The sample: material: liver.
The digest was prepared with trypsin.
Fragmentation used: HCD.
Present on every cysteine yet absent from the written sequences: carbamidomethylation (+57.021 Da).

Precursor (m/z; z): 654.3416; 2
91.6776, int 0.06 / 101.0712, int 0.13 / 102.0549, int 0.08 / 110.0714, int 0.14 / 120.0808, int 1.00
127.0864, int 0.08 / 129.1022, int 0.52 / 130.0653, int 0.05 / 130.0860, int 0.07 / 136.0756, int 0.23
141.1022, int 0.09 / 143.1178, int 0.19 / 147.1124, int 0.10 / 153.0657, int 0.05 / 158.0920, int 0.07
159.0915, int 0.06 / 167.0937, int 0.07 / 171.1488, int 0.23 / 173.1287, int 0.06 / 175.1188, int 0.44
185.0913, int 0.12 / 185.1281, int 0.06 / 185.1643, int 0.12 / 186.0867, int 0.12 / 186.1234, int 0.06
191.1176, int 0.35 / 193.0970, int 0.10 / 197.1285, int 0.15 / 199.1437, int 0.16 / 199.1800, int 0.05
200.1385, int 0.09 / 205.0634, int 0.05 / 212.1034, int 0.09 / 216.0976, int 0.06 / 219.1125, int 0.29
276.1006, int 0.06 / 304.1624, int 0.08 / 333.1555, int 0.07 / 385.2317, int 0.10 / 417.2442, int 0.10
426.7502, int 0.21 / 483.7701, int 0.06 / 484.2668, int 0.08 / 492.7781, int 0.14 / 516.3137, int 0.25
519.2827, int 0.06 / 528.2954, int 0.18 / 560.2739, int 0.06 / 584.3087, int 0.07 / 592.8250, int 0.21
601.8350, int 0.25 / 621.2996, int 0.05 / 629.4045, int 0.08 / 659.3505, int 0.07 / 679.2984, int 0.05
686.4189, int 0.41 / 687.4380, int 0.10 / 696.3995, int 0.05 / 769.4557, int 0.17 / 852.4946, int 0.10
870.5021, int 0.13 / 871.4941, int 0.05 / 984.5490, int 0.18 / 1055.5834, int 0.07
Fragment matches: no assignments
Shortlist: not identified
Observed mass: 1306.669 Da